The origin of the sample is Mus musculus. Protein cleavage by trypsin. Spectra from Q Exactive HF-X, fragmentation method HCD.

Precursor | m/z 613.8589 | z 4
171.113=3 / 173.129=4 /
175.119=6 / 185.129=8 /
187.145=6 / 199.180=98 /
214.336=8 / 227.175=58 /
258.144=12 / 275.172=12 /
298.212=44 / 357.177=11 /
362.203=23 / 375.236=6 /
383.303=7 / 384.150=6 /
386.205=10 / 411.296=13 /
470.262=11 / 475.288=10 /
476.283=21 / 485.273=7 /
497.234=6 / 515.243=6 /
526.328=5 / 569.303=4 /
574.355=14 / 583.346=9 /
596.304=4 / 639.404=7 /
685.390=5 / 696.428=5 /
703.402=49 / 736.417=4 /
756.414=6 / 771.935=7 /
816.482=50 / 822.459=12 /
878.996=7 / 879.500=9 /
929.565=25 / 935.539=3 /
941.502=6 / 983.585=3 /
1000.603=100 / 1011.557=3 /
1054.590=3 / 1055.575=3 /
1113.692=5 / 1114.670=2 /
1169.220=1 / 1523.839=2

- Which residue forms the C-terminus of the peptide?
  R = arginine.

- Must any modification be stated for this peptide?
  Modifications to report: none.

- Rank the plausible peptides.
  IINELILTAQEREILGGLTVTR
Confidence: very high

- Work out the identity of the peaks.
    171.113 int(LG)
  175.119 y1+
  199.180 a2+
  227.175 b2+
  357.177 int(INE)
  375.236 y3+
  470.262 b4+
  476.283 y4+
  583.346 b5+
  685.390 y7-H2O+
  696.428 b6+
  703.402 y7+
  736.417 y13++
  771.935 y14++
  816.482 y8+
  822.459 y15++
  878.996 y16++
  879.500 y16++ iso1
  929.565 y9+
  935.539 y17++
  983.585 y18-NH3++
  1523.839 b13+
Further peaks fit a co-eluting peptide: LIALLEVLSQK/2 at m/z 613.89, with y2+ 275.172, b3+ 298.212, y3+ 362.203, b4+ 411.296, y4+ 475.288, y5+ 574.355, y9+ 1000.603, y10+ 1113.692